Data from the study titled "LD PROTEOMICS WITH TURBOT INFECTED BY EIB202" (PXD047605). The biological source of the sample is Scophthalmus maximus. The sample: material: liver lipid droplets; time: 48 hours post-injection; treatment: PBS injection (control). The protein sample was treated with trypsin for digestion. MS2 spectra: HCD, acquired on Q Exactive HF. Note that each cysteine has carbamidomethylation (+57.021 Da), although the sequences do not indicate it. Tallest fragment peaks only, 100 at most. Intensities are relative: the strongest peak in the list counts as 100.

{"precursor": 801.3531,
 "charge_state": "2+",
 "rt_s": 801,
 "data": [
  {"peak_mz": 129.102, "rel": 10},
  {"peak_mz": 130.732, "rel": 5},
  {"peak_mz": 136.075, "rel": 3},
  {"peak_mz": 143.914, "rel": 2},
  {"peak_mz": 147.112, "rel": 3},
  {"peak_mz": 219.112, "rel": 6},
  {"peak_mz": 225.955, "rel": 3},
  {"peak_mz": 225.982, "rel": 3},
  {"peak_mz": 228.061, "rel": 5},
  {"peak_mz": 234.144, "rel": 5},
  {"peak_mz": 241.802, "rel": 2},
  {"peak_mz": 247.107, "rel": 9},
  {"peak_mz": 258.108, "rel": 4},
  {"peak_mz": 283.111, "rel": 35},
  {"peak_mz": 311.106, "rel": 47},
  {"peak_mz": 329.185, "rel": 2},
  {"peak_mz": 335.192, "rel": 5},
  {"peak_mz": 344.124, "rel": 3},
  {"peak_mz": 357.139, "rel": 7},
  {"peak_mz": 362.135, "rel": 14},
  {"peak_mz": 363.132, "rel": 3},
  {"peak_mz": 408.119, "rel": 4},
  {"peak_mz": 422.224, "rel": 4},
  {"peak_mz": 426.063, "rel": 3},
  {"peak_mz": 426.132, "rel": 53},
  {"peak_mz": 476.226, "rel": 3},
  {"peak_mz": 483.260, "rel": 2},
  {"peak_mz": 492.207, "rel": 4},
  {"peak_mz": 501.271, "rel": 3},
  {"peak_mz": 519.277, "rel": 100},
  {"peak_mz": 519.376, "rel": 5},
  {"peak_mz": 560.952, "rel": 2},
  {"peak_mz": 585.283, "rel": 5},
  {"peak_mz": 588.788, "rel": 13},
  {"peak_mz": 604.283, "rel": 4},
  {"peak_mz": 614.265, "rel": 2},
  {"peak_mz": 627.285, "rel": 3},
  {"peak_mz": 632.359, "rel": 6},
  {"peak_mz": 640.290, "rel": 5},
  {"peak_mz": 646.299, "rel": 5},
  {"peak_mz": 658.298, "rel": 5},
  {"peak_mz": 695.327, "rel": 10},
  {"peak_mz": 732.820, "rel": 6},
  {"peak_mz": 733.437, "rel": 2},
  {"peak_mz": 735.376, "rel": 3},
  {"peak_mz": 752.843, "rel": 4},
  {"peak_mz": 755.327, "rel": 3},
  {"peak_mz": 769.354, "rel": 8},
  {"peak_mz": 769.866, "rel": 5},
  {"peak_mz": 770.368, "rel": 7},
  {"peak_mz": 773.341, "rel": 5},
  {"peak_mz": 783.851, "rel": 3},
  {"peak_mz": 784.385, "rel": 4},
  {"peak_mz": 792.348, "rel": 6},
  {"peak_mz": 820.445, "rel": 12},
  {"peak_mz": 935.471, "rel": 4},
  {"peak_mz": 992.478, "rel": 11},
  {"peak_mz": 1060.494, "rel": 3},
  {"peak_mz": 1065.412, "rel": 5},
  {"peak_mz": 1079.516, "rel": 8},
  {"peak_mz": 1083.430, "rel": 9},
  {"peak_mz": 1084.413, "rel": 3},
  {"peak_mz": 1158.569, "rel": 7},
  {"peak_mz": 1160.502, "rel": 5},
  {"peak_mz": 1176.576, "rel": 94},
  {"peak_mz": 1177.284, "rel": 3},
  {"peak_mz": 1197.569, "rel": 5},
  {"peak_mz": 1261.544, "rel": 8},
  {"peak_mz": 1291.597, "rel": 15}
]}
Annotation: y1-18 = 129.102 | imm. Y = 136.075 | y1 = 147.112 | y2 = 234.144 | b2-64 = 247.107 | a2 = 283.111 | b2 = 311.106 | y3 = 335.192 | internal DPSG = 357.139 | b3-64 = 362.135 | b3-18 = 408.119 | y4 = 422.224 | b3 = 426.132 | y5-18 = 501.271 | y5 = 519.277 | y12(2+) = 588.788 | y6 = 632.359 | y13(2+) = 646.299 | precursor-64(2+) = 769.354 | precursor-18(2+) = 792.348 | y8 = 820.445 | y9 = 935.471 | y10 = 992.478 | b10-18 = 1065.412 | y11 = 1079.516 | b10 = 1083.430 | y12-18 = 1158.569 | y12 = 1176.576 | y13 = 1291.597
Possible sequences:
1) M[Oxidation]YDPSGDSTIPSTSK, 99%
Modifications: oxidation on M1
Molecular formula: C66H104N16O28S
Theoretical neutral mass: 1600.6927 Da
Matched intensity: 76%
Protein: Nucleolar protein 58 (nop58, A0A8D2ZDF6)
Observed mass: 1600.692 Da
Stretches of unproven order: M1-Y2, S8-T9